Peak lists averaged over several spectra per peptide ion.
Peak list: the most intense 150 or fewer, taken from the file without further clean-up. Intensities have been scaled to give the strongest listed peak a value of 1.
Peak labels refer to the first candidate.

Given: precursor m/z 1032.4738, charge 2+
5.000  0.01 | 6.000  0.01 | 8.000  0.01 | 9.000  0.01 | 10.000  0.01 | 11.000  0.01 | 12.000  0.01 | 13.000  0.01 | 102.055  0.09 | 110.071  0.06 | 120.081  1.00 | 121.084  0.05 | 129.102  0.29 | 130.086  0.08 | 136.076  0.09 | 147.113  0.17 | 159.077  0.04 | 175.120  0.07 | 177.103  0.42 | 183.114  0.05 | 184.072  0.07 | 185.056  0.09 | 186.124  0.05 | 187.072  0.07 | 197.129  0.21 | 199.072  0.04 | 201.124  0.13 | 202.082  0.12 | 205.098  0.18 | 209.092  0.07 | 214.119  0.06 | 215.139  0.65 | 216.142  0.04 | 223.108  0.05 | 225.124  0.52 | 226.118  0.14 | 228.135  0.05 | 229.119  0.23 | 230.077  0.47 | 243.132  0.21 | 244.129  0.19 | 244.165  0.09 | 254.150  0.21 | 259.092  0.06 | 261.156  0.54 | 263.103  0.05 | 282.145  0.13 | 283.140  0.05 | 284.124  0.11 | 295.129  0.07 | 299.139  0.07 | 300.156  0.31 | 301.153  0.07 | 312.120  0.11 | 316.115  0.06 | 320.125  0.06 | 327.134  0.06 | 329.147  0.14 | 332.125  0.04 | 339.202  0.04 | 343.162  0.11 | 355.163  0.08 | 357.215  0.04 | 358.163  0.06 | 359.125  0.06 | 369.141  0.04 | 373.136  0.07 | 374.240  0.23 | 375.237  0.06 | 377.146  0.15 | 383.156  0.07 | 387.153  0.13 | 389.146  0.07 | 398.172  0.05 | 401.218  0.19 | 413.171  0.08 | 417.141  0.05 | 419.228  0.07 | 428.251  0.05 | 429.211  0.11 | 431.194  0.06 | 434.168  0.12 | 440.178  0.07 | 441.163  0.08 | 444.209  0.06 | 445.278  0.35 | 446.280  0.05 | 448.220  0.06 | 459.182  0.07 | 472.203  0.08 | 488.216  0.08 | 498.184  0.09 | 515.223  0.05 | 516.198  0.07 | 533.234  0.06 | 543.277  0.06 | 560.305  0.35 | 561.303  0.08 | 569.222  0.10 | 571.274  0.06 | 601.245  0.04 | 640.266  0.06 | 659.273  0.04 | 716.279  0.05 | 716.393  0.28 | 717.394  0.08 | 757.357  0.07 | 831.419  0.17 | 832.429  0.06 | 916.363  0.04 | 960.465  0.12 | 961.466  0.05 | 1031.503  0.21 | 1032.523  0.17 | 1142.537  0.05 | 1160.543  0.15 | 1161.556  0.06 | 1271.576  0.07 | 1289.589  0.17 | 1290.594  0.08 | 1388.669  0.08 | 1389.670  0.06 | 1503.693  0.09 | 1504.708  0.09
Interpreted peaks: y1 +K (147.11), y2 +N (261.16), y3 +L (374.24), y4 +A (445.28), y5 +D (560.31), y7 +GV (716.39), y8 +D (831.42), y9 +E (960.47), y11 +EA (1160.54), y12 +E (1289.59), y13 +V (1388.67), y14 +N[Deamidated] (1503.69), b2 +EL (243.13), b3 +G (300.16), y1-H2O (129.10), y1-NH3 (130.09), y2-NH3 (244.13), y3-NH3 (357.22), y4-NH3 (428.25), y11-H2O (1142.54), y12-H2O (1271.58), b2-H2O (225.12), b3-H2O (282.15), b4-H2O (429.21), b6-NH3 (659.27), b7-H2O (757.36), a1 (102.06), a2 (215.14), int DA-CO (159.08), int GF-CO (177.10), int DA (187.07), int VE-CO (201.12), int NN[Deamidated]-CO (202.08), int GF (205.10), int LN (228.14), int VE (229.12), int NN[Deamidated] (230.08), int EE (259.09), int AED (316.12), int NN[Deamidated]V (329.15), int GVDA (343.16), int VEE (358.16), int AEDG (373.14), int FNN[Deamidated] (377.15), int DGVD (387.15), int GFNN[Deamidated] (434.17), Imm-F (120.08), Imm-F iso1 (121.08), a2 iso1 (216.14), y3 iso1 (375.24), y4 iso1 (446.28), y5 iso1 (561.30), y7 iso1 (717.39), y8 iso1 (832.43), y9 iso1 (961.47), y11 iso1 (1161.56), y12 iso1 (1290.59), y13 iso1 (1389.67), y14 iso1 (1504.71)
ID: ELGFNN[Deamidated]VEEAEDGVDALNK (moderate); else ELGFN[Deamidated]NVEEAEDGVDALNK (very weak)
The doubt is over which residue is modified.
Species: Escherichia coli

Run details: Sampled organism(s): Escherichia coli. Fragmented by HCD.